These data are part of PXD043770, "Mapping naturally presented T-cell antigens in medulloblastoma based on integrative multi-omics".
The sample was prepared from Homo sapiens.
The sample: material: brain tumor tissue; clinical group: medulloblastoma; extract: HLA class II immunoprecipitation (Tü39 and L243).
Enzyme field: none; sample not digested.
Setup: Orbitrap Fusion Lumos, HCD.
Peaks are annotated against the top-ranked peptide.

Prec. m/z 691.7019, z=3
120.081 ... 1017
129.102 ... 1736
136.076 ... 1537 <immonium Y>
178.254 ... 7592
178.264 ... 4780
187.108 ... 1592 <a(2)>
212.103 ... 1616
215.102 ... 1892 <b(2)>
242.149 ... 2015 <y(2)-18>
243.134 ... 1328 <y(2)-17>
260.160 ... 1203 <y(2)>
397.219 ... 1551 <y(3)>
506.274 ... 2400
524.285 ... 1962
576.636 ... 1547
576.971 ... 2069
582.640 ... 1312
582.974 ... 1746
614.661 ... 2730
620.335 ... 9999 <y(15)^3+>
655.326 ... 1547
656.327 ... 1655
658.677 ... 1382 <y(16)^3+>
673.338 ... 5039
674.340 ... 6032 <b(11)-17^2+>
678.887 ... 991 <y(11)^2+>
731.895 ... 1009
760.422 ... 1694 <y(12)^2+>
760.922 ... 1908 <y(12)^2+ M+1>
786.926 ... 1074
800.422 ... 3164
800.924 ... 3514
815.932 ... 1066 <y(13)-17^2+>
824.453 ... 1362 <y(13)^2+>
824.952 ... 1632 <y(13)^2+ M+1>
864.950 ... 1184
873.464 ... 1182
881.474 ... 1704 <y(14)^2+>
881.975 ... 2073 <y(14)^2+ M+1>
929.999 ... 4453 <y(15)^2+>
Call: VDPNQYYKIRSQAIHQL
How sure: very likely, 90%
Modifications: none
Mass error: +1.7 ppm
Backbone bonds with an ion: 8 of 16
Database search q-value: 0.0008
Residues the ladder does not order: Y7-I14, Q16-L17